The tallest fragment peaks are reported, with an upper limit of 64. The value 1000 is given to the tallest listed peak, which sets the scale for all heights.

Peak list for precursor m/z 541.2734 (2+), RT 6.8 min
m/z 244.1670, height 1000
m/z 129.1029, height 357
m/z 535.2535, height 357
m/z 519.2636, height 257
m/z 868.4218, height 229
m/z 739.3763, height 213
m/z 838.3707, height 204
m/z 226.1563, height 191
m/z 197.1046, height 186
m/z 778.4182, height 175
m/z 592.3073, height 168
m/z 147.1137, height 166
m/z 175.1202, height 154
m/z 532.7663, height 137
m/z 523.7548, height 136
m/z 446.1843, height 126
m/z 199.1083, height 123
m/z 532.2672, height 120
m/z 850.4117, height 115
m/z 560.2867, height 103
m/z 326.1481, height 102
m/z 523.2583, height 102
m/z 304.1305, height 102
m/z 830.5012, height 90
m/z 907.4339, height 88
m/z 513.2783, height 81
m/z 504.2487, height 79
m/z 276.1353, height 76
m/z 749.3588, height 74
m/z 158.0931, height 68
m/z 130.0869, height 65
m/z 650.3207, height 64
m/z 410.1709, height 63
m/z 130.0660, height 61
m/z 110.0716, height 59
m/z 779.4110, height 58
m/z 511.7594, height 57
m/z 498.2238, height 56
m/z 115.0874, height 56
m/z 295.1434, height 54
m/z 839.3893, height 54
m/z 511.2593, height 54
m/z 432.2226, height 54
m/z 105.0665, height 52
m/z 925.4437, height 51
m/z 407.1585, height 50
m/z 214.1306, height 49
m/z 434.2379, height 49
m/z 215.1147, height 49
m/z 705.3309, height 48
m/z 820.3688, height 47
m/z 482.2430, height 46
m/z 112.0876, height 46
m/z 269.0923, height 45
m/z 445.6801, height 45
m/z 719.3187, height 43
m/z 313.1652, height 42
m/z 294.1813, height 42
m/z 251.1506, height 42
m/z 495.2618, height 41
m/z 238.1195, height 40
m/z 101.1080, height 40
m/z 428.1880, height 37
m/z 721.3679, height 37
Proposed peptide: GREFGTTTGR
Confidence: very high
Mods: none
Molecular formula: C44H72N16O16
Monoisotopic mass: 1080.5312 Da
Mass error: +0.9 ppm
Share of listed intensity explained: 28%
Order not shown by the fragments: G1-R2, G5-T6
Ion assignments:
m/z 244.1670, height 1000, id ?
m/z 129.1029, height 357, id ?
m/z 535.2535, height 357, id ?
m/z 519.2636, height 257, id ?
m/z 868.4218, height 229, id y8
m/z 739.3763, height 213, id y7
m/z 838.3707, height 204, id ?
m/z 226.1563, height 191, id ?
m/z 197.1046, height 186, id b2-17
m/z 778.4182, height 175, id ?
m/z 592.3073, height 168, id y6
m/z 147.1137, height 166, id ?
m/z 175.1202, height 154, id y1
m/z 532.7663, height 137, id precursor-17(2+)
m/z 523.7548, height 136, id ?
m/z 446.1843, height 126, id ?
m/z 199.1083, height 123, id ?
m/z 532.2672, height 120, id precursor-18(2+)
m/z 850.4117, height 115, id b8
m/z 560.2867, height 103, id ?
m/z 326.1481, height 102, id b3-17
m/z 523.2583, height 102, id ?
m/z 304.1305, height 102, id ?
m/z 830.5012, height 90, id ?
m/z 907.4339, height 88, id b9
m/z 513.2783, height 81, id ?
m/z 504.2487, height 79, id y9-17(2+)
m/z 276.1353, height 76, id ?
m/z 749.3588, height 74, id b7
m/z 158.0931, height 68, id y1-17
m/z 130.0869, height 65, id ?
m/z 650.3207, height 64, id ?
m/z 410.1709, height 63, id ?
m/z 130.0660, height 61, id ?
m/z 110.0716, height 59, id ?
m/z 779.4110, height 58, id ?
m/z 511.7594, height 57, id ?
m/z 498.2238, height 56, id ?
m/z 115.0874, height 56, id ?
m/z 295.1434, height 54, id ?
m/z 839.3893, height 54, id ?
m/z 511.2593, height 54, id ?
m/z 432.2226, height 54, id ?
m/z 105.0665, height 52, id ?
m/z 925.4437, height 51, id ?
m/z 407.1585, height 50, id ?
m/z 214.1306, height 49, id b2
m/z 434.2379, height 49, id y4
m/z 215.1147, height 49, id y2-17
m/z 705.3309, height 48, id ?
m/z 820.3688, height 47, id ?
m/z 482.2430, height 46, id ?
m/z 112.0876, height 46, id imm R-17
m/z 269.0923, height 45, id ?
m/z 445.6801, height 45, id ?
m/z 719.3187, height 43, id ?
m/z 313.1652, height 42, id ?
m/z 294.1813, height 42, id ?
m/z 251.1506, height 42, id ?
m/z 495.2618, height 41, id ?
m/z 238.1195, height 40, id ?
m/z 101.1080, height 40, id ?
m/z 428.1880, height 37, id ?
m/z 721.3679, height 37, id y7-18

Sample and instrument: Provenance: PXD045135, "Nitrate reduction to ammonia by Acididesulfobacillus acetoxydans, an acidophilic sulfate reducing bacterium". In terms of species, the sample is from Acididesulfobacillus acetoxydans. Experimental condition: strain: DSM 29876; material: cells; medium: anoxic basal medium with glycerol and yeast extract; time: mid-exponential phase; treatment: sulfate as electron acceptor (20 mM sulfate). Digest: trypsin. Instrument: Orbitrap Exploris 480; fragmentation: HCD.